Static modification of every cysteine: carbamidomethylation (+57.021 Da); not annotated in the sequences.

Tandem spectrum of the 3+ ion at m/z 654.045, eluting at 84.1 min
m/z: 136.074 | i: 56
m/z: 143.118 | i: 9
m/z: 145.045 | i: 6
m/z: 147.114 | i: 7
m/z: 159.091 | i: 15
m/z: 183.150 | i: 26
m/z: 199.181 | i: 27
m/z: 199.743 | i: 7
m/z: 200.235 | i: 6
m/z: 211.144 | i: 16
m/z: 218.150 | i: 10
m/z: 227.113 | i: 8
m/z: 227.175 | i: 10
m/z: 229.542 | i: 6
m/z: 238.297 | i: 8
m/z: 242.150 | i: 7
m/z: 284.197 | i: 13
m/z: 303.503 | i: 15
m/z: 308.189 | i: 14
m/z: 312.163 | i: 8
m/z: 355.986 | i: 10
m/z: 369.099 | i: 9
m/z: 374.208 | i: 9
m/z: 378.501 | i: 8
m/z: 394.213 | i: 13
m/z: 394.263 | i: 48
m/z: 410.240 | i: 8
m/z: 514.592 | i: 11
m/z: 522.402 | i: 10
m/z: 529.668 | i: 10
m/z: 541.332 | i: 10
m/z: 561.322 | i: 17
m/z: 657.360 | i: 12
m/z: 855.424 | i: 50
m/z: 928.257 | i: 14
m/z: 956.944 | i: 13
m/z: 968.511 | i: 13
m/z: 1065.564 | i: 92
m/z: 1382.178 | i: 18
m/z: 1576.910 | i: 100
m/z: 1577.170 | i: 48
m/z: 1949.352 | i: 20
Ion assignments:
136.074  Imm-Y
147.114  y1
199.181  a2
218.150  y2
227.175  b2
242.150  int(GIA)
284.197  b3
374.208  int(PLY)
561.322  y5
855.424  y7
968.511  y8
1065.564  y9
Suggested sequence: LLGIASVQIPLYMITEAK
Confidence: very likely
Mods: none
Chemical formula: C91H154N20O25S
Share of listed intensity explained: 38%
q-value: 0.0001
Protein's organism: Schistosoma mansoni
Precursor neutral mass: 1959.113 Da
Residues the ladder does not order: I4-I9, Y12-M13, I14-E16

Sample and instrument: Sampled organism(s): Schistosoma mansoni. Digested with trypsin.